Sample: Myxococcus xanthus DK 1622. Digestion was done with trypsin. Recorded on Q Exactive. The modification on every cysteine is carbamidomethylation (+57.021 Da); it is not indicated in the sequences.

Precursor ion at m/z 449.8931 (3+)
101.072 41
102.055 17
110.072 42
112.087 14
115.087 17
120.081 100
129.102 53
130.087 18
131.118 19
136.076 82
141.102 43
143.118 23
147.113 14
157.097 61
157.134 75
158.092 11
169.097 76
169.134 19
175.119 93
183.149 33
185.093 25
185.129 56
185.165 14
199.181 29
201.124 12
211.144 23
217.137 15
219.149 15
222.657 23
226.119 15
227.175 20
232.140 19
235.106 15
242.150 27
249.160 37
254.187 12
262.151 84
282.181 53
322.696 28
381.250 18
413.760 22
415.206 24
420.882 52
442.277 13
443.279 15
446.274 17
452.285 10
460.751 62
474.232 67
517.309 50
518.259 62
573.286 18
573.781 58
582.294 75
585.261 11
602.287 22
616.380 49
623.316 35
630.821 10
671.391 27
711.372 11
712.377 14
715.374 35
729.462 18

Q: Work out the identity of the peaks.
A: {"y1 +R": 175.119, "y3 2+ +LR": 222.657, "y5 2+ +AE": 322.696, "y7 2+ +FE": 460.751, "y8 2+ +D": 518.259, "y9 2+ +Q": 582.294, "y10 2+ +P": 630.821, "y10 3+": 420.882, "b2 +SP": 185.093, "y1-NH3": 158.092, "y9-H2O 2+": 573.286, "y9-NH3 2+": 573.781, "a2": 157.097, "imm(Q)": 101.072, "imm(E)": 102.055, "imm(R-NH3)": 112.087, "imm(F)": 120.081}

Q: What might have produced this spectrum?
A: SPQDFEAELRR, 0.99